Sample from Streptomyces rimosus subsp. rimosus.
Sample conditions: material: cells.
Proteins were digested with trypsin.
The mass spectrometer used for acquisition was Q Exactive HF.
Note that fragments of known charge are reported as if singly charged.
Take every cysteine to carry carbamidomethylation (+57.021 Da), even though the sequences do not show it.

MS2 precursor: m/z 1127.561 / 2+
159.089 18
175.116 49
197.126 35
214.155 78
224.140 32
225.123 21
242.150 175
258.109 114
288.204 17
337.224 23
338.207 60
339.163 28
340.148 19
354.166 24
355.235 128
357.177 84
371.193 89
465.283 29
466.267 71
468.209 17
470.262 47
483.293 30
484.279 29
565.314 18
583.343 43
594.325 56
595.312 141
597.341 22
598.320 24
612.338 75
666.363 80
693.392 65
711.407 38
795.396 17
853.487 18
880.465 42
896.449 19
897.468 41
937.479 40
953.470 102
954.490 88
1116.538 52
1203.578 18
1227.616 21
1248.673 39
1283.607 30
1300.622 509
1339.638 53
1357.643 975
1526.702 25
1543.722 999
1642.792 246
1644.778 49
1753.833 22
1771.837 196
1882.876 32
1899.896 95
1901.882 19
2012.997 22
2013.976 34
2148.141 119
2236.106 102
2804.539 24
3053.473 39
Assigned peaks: 288.204 = y2, 565.314 = y4, 666.363 = y5, 795.396 = y6, 896.449 = y7, 953.470 = y8, 1116.538 = y9, 1203.578 = y10, 1300.622 = y11, 1357.643 = y12, 1543.722 = y13, 1642.792 = y14, 1771.837 = y15, 1899.896 = y16, 242.150 = b2, 355.235 = b3, 483.293 = b4, 612.338 = b5, 711.407 = b6, 1339.638 = y12-H2O, 1526.702 = y13-NH3, 1753.833 = y15-H2O, 1882.876 = y16-NH3, 224.140 = b2-H2O, 225.123 = b2-NH3, 337.224 = b3-H2O, 338.207 = b3-NH3, 465.283 = b4-H2O, 466.267 = b4-NH3, 594.325 = b5-H2O, 595.312 = b5-NH3, 693.392 = b6-H2O, 880.465 = b7-NH3, 937.479 = b8-NH3, 214.155 = a2, 258.109 = QE internal, 357.177 = QEV internal, 371.193 = LQE internal, 470.262 = LQEV internal, 484.279 = LLQE internal
Interpretation: QLLQEVWGPSYGTETNYLR
Estimated confidence: 99%
Formula: C102H152N26O32 | Monoisotopic mass: 2253.1066 Da | Explained intensity: 84% | Cleavages seen: 15 of 18 | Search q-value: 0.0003 | Organism: Streptomyces rimosus | Observed mass: 2253.107 Da